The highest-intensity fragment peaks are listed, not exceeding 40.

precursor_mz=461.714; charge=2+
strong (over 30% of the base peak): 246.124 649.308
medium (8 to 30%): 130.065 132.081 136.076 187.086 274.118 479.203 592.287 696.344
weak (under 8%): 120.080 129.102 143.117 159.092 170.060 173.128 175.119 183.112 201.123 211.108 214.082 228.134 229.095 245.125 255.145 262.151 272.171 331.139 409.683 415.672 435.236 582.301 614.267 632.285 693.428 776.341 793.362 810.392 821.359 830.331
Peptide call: SWGIGC(cam)SR (prob. 0.99)
Monoisotopic mass: 921.4127 Da
Share of listed intensity explained: 61%
Cleavages seen: 5 of 7
Observed mass: 921.413 Da
Specificity: one end was not made by the enzyme
Residues the ladder does not order: S1-W2, G5-C6
Peak labels:
- 175.119: y1
- 262.151: y2
- 479.203: y4
- 592.287: y5
- 649.308: y6
- 274.118: b2
- 331.139: b3
- 245.125: y2-NH3
- 632.285: y6-NH3
- 409.683: y7-NH3^2
- 246.124: a2
- 228.134: internal GIG
- 159.092: Imm-W

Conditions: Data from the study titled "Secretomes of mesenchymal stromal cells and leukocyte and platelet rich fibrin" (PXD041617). Origin (species): Homo sapiens. Conditioned media (48 h supplement-free culture or L-PRF), 3 kDa ultrafiltration, BCA assay, 10 µg protein trypsin digested; 0.5 µg peptides on Ultimate 3000 nano-LC with Orbitrap Exploris 480, label-free quantitation. The sample: material: L-PRF conditioned medium; extract: conditioned medium, 3 kDa ultrafiltration. For digestion, trypsin was used. The data were collected using HCD fragmentation.